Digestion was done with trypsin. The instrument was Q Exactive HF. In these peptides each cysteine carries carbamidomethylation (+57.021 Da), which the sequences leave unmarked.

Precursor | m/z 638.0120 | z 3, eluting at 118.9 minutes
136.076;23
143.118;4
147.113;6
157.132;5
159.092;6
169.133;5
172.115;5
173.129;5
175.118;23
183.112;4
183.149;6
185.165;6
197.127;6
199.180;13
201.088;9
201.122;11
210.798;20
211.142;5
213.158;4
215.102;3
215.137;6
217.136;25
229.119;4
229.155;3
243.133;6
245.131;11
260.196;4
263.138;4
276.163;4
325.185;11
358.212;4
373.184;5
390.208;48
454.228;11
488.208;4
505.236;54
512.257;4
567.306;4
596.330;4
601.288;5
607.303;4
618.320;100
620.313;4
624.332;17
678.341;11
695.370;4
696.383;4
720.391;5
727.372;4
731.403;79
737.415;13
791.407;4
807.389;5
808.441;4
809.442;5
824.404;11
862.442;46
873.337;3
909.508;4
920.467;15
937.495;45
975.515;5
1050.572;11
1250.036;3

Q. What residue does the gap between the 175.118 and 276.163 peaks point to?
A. A gap of 101.045 fits threonine (T), residue mass 101.048.

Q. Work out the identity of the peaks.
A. 175.12 is y1 | 183.15 is a2 | 201.09 is internal AE | 201.12 is internal LD-CO | 211.14 is b2 | 215.14 is internal EI-CO | 217.14 is internal IM-CO | 229.12 is internal LD | 243.13 is internal EI | 245.13 is internal IM | 276.16 is y2 | 325.19 is internal PLN | 358.21 is internal IMI | 373.18 is y3-NH3 | 390.21 is y3 | 454.23 is internal PLNE | 488.21 is y4-NH3 | 505.24 is y4 | 567.31 is b5 | 601.29 is y5-NH3 | 607.30 is b6-NH3 | 618.32 is y5 | 624.33 is b6 | 720.39 is b7-NH3 | 731.40 is y6 | 737.42 is b7 | 808.44 is b8 | 862.44 is y7 | 920.47 is b9-NH3 | 937.50 is b9 | 975.52 is y8 | 1050.57 is b10

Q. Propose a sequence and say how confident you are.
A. LPLNEGLAEIMILDNTR
Estimated probability: 0.99

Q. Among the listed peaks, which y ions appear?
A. y1, y2, y3, y4, y5, y6, y7 and y8.

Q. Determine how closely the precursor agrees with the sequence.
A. With a calculated m/z of 638.0118, the error comes to +0.3 ppm.

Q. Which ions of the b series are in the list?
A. b2, b5, b6, b7, b8, b9 and b10.

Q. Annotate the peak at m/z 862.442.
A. The peak at m/z 862.442 is y7: the last 7 residues (MILDNTR), charge 1+.